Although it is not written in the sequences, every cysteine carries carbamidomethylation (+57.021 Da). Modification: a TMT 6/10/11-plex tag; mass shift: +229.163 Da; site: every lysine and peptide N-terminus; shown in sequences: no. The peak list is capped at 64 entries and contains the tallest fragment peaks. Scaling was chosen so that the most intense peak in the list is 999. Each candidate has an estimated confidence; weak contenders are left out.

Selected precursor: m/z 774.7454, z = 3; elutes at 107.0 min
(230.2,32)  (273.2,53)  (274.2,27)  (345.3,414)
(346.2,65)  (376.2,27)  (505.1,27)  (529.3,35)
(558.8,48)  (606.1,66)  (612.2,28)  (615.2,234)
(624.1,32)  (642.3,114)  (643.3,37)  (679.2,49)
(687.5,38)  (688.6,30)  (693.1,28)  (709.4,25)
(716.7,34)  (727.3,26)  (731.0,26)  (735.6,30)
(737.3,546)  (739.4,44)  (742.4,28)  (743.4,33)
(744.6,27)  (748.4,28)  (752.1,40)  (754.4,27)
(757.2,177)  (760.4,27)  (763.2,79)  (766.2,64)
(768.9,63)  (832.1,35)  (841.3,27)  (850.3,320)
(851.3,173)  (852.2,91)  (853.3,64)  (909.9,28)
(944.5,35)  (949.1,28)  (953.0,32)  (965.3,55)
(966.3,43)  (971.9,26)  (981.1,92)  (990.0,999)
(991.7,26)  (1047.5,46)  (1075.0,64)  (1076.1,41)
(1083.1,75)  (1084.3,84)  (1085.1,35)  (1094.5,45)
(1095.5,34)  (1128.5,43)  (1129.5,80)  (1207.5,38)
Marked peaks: none
Interpretation: unidentified
Observed mass: 2321.214 Da

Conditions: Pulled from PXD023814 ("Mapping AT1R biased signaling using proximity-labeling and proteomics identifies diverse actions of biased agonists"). The material is from Homo sapiens. The study maps proteins near the angiotensin II type 1 receptor (AT1R) after stimulation with six ligands of different bias (full agonist, partial agonist, G protein-biased and beta-arrestin-biased agonists) at 90 s, 10 min and 60 min, using APEX peroxidase proximity labeling in receptor-overexpressing cells. Biotinylated proteins were enriched and quantified by multiplexed TMT proteomics, with four independent experiments per time point. Sample details: material: cells (streptavidin-enriched proximity-labeled proteins); genotype: doxycycline-inducible AT1R-APEX overexpression; extract: biotin-streptavidin enrichment; method: TMT multiplexed labeling, Orbitrap. For digestion, trypsin was used. Fragmentation method: CID. Expect fragment mass errors of up to 0.5 m/z.